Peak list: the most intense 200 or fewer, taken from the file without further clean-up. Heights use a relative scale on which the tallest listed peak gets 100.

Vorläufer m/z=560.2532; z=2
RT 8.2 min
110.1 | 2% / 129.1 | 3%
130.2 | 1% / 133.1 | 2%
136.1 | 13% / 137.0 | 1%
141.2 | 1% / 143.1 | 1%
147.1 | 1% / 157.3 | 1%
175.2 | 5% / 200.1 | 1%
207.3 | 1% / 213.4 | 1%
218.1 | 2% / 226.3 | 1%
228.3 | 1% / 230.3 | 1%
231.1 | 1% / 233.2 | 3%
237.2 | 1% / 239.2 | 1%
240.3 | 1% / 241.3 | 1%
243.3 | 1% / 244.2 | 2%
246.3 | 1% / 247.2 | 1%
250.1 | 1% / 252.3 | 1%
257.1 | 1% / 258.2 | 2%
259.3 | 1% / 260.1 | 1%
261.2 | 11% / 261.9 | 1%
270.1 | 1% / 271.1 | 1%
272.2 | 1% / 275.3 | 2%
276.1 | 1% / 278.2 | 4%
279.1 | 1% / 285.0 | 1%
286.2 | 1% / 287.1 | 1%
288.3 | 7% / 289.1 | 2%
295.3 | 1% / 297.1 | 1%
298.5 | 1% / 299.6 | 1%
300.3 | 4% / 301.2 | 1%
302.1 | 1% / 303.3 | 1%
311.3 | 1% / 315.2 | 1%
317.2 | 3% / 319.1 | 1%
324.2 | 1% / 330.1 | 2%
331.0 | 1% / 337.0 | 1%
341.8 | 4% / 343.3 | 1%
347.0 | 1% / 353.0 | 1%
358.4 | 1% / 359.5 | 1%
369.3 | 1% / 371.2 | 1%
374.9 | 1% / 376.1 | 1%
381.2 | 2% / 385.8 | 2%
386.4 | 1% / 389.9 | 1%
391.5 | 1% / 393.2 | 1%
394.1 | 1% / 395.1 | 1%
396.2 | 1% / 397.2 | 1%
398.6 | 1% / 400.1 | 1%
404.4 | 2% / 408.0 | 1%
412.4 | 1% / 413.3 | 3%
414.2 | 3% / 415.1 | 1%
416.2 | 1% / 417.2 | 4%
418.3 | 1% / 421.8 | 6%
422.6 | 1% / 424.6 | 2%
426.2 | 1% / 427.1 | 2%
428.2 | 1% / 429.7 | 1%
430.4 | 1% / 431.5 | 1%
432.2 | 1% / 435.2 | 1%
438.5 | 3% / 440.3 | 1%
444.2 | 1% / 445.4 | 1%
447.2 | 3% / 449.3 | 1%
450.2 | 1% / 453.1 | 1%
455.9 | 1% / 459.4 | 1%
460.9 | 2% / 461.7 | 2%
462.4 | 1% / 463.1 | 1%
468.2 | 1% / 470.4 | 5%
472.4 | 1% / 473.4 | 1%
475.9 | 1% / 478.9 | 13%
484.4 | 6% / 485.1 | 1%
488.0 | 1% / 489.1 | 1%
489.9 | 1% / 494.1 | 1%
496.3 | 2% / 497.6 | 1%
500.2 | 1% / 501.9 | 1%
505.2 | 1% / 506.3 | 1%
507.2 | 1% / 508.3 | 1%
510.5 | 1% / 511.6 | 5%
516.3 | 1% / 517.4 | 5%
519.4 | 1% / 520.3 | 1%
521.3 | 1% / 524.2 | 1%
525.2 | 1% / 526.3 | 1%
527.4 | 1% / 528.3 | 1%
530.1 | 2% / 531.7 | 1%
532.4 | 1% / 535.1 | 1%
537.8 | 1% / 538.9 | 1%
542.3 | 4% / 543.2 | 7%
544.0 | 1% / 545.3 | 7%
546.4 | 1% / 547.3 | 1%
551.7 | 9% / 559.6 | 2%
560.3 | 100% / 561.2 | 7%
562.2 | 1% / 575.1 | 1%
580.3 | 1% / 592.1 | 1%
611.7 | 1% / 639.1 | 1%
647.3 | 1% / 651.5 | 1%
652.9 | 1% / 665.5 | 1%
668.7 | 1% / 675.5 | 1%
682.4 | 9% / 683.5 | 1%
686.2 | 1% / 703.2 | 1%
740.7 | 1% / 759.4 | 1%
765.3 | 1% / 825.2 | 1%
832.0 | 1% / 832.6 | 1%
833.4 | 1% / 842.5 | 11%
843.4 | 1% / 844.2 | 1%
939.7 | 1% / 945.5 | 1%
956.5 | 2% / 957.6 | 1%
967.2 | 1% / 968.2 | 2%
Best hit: YNC[Carbamidomethyl]HQEIR - confident, 99%
Elemental formula: C46H70N16O15S
Calculated mass: 1118.4927 Da
Mass error: -0.8 ppm
Share of listed intensity explained: 22%
Cleavages seen: 7 of 7
Organism: Homo sapiens
Precursor neutral mass: 1118.492 Da
Fragment annotation: 175.2: y1; 288.3: y2; 417.2: y3; 545.3: y4; 682.4: y5; 341.8: y5^2+; 842.5: y6; 421.8: y6^2+; 956.5: y7; 478.9: y7^2+; 278.2: b2; 945.5: b7; 528.3: y4-NH3; 260.1: b2-H2O; 261.2: b2-NH3; 250.1: a2; 110.1: H immonium; 418.3: y3 isotope; 546.4: y4 isotope; 683.5: y5 isotope; 843.4: y6 isotope; 957.6: y7 isotope

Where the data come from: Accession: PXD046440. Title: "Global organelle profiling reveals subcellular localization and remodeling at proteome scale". The study's record names Homo sapiens and Human coronavirus OC43. Sample conditions: strain: HEK293; material: cells. The protease used was trypsin. Data were collected with HCD fragmentation on Orbitrap Fusion Lumos. The fragment scans are low resolution (about ±0.5 m/z).